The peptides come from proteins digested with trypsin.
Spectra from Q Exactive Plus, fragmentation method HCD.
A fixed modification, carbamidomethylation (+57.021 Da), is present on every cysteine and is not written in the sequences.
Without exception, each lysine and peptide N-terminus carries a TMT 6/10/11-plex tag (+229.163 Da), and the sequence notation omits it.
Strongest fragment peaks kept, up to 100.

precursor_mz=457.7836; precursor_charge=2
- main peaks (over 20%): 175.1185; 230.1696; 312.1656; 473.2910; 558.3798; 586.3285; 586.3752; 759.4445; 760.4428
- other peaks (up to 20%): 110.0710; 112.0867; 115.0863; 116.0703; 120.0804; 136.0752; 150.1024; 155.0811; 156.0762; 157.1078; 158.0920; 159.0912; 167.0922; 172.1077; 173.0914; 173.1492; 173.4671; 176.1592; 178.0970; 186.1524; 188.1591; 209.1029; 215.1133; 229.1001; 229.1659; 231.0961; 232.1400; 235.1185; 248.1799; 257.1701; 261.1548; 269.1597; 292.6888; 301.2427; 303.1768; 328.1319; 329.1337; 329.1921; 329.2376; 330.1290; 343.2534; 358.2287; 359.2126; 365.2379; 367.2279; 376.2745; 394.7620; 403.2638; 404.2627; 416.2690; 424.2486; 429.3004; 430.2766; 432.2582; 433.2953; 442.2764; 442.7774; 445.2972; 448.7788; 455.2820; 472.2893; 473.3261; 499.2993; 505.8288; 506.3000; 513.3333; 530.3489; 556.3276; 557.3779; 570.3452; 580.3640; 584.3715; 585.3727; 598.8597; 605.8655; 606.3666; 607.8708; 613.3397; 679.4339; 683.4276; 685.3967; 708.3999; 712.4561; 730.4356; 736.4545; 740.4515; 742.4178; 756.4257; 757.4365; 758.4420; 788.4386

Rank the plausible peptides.
VSGLPGR
P(correct): 99%
Competing matches: -

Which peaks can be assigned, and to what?
175.1185 (y1+); 232.1400 (y2+); 329.1921 (y3+); 442.2764 (y4+); 499.2993 (y5+); 586.3285 (y6+); 329.2376 (b1+); 416.2690 (b2+); 473.2910 (b3+); 586.3752 (b4+); 683.4276 (b5+); 740.4515 (b6+); 157.1078 (y1-H2O+); 158.0920 (y1-NH3+); 215.1133 (y2-NH3+); 312.1656 (y3-NH3+); 455.2820 (b3-H2O+); 301.2427 (a1+); 445.2972 (a3+); 558.3798 (a4+); 712.4561 (a6+); 448.7788 (precursor-H2O++); 112.0867 (R-NH3 immonium); 230.1696 (whole tag)

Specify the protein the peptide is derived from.
Peptidase M20 domain-containing protein 2 (CTHT_0068640, G0SH44, Chaetomium thermophilum), residues 116 to 122.

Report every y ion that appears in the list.
y1, y2, y3, y4, y5 and y6.

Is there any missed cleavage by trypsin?
Missed cleavages: none.